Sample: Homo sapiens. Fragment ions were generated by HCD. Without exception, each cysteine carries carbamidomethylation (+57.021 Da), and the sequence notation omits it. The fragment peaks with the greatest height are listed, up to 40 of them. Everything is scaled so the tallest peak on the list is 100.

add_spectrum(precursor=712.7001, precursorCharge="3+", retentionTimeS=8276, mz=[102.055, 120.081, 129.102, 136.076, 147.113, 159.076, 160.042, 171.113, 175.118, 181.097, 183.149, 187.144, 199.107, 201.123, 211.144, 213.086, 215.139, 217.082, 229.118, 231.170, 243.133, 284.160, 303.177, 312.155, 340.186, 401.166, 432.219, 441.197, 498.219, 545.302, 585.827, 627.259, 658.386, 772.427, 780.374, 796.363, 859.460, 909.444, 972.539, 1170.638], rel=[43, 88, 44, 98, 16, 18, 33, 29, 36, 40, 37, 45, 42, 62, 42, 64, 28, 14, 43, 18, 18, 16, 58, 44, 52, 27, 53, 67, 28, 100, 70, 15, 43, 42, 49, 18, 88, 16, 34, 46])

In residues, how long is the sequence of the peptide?
19 residues long.

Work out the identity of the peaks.
175.118 [y1 +R], 303.177 [y2 +Q], 432.219 [y3 +E], 545.302 [y4 +I], 658.386 [y5 +I], 772.427 [y6 +N], 859.460 [y7 +S], 972.539 [y8 +L], 1170.638 [y10 +PT], 585.827 [y10 2+], 498.219 [b5], 627.259 [b6 +E], 159.076 [a2], 312.155 [int. PDV], 340.186 [int. EPL], 441.197 [int. PDVE], 102.055 [imm(E)]

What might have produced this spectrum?
DAPDVEPLEPTLSNIIEQR (prob. 99%)

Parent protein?
ATPase GET3 (GET3, O43681), residues 17 to 35.

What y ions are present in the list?
y1, y2, y3, y4, y5, y6, y7, y8 and y10.

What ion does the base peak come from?
The signal at m/z 545.302 corresponds to y4, namely the last 4 residues (IEQR), charge 1+.

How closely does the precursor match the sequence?
That is an error of +1.8 ppm, since the calculated m/z is 712.6988.